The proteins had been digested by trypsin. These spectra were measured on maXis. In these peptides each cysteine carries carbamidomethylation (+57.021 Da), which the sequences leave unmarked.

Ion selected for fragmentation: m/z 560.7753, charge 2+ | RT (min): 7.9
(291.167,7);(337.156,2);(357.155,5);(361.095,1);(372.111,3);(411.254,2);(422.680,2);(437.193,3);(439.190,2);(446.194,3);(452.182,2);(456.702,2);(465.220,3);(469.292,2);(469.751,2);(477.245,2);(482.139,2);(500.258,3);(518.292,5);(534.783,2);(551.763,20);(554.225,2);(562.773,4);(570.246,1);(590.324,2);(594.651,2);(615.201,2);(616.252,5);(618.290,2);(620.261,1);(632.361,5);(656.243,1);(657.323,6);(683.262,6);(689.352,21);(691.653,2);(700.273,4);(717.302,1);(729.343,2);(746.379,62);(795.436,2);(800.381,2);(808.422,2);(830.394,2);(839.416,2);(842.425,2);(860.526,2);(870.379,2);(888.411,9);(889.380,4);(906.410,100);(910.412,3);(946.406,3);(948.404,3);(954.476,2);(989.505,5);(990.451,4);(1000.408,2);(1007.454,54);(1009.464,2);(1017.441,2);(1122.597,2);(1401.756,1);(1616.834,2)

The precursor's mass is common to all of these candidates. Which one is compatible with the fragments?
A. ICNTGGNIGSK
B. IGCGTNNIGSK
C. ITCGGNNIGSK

ITCGGNNIGSK (C).

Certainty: 0.99
Identified fragments: y3 = 291.17; y5 = 518.29; y7 = 689.35; y8 = 746.38; y9 = 906.41; y10 = 1007.45; b7 = 717.30; b8 = 830.39; y8-NH3 = 729.34; y9-H2O = 888.41; y9-NH3 = 889.38; b3-H2O = 357.16; b7-NH3 = 700.27; b9-NH3 = 870.38; precursor-H2O^2 = 551.76